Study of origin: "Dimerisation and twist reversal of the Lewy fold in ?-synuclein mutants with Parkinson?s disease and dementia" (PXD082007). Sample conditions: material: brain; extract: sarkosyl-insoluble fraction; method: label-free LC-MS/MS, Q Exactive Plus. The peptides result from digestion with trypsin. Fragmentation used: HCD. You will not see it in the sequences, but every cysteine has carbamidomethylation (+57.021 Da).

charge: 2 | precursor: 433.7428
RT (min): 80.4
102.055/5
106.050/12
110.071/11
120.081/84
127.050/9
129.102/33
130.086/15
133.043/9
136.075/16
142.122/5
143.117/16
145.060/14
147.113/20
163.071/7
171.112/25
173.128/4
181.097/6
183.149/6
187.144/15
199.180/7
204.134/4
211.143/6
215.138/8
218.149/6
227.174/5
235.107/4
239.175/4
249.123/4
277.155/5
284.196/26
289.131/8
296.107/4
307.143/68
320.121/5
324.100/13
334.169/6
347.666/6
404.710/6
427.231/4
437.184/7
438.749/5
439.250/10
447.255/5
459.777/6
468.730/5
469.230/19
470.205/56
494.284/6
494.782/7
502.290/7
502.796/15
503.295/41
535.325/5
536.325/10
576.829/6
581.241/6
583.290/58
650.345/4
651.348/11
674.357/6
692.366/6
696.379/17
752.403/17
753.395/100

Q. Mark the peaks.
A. y1-H2O = 129.102 | y1-NH3 = 130.086 | immonium C(cam) = 133.043 | immonium Y = 136.075 | a2 = 143.117 | y1 = 147.113 | b2 = 171.112 | internal IL-CO = 199.180 | internal IL = 227.174 | internal LY = 277.155 | b3 = 284.196 | y2-H2O = 289.131 | internal YC-CO = 296.107 | y2 = 307.143 | internal YC = 324.100 | internal LYC = 437.184 | y3 = 470.205 | y4 = 583.290 | y5 = 696.379 | y6 = 753.395

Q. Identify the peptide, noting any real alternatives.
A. IGILYCK
P(correct): 99%
Also possible: n/a

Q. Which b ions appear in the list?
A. b2 and b3.

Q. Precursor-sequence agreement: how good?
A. With a calculated m/z of 433.7439, the error comes to -2.4 ppm.

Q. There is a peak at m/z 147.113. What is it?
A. m/z: 147.113 | Ion: y1 | Description: the last residue (K), charge 1+

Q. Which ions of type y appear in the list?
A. y1, y2, y3, y4, y5 and y6.